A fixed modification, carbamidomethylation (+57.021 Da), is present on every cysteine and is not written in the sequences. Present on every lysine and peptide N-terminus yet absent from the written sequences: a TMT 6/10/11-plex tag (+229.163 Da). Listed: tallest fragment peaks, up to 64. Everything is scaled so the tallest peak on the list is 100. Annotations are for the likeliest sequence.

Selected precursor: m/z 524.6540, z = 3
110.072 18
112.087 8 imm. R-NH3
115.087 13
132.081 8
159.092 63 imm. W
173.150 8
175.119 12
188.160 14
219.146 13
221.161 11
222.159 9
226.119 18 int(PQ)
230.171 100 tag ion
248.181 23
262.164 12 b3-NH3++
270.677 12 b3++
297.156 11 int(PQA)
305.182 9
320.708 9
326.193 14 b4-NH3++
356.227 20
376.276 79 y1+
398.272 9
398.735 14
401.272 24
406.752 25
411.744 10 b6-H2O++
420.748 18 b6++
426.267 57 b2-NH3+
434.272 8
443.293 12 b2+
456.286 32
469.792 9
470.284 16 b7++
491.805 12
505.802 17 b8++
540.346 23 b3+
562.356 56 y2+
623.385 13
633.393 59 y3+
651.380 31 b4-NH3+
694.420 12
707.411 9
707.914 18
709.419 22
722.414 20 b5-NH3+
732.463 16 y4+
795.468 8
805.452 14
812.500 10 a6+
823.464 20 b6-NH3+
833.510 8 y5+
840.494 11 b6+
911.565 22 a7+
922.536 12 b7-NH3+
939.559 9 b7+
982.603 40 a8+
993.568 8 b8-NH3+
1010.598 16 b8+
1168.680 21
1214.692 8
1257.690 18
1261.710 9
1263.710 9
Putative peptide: GRPQATVAWK
Conf.: 0.99
Modified residues: only the fixed ones | Mass error: +3.3 ppm | Bond coverage: 7 of 9 | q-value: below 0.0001 | Protein match: Titin (Ttn, A2ASS6) | Position in protein: 27209-27218 | Observed mass: 1570.940 Da | Order not fixed by the main ion series: G1-R2, Q4-A5

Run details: Sample from Mus musculus. Protein digestion was performed with trypsin. The experiment used Q Exactive HF as its mass spectrometer.